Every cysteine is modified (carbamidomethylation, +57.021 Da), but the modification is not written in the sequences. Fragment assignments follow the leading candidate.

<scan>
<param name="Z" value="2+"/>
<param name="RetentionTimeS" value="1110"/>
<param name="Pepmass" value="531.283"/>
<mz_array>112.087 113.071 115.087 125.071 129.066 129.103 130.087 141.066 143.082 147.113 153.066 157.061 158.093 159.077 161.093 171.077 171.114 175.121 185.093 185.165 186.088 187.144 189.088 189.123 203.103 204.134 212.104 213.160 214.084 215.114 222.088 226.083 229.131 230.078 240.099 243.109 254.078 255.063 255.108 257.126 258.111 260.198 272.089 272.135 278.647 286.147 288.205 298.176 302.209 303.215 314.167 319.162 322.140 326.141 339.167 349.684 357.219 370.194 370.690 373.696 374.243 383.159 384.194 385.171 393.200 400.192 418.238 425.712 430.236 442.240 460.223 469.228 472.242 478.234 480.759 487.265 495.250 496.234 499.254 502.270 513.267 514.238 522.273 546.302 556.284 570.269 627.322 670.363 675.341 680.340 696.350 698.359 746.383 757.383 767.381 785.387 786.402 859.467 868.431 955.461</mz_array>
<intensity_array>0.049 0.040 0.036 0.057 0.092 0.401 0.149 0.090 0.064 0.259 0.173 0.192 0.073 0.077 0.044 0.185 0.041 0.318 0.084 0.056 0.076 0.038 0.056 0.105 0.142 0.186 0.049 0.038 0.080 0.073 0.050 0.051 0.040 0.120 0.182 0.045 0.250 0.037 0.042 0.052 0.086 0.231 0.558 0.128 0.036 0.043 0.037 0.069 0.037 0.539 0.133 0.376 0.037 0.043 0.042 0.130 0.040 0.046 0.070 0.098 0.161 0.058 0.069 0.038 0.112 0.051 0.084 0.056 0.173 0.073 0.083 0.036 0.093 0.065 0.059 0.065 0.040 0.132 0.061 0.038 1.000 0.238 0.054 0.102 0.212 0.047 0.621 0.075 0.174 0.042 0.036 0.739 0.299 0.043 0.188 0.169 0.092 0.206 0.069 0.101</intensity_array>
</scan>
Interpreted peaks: 175.12 y1 +R, 546.30 y4 +KNE, 675.34 y5 +E, 746.38 y6 +A, 373.70 y6++, 859.47 y7 +L, 430.24 y7++, 480.76 y8++ +T, 203.10 b2 +TT, 158.09 y1-NH3, 286.15 y2-H2O, 400.19 y3-H2O, 472.24 y8-NH3++, 185.09 b2-H2O, 298.18 b3-H2O, 314.17 b6-NH3++, 522.27 precursor-H2O++, 112.09 imm. R-NH3
Assignment: TTLAEKNER
Confidence: 0.99
PTMs: none; Theoretical neutral mass: 1060.5513 Da; Explained intensity: 17%; Backbone bonds with an ion: 6 of 8; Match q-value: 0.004; Precursor neutral mass: 1060.551 Da

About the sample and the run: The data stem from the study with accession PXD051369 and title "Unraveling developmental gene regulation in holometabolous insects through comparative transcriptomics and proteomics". The biological material was derived from Bombyx mori. The sample: material: whole animal; time: pupa, day 3 post-pupation; stage: pupa. Protein cleavage by trypsin. Fragment spectra were generated by HCD and measured on Orbitrap Exploris 480.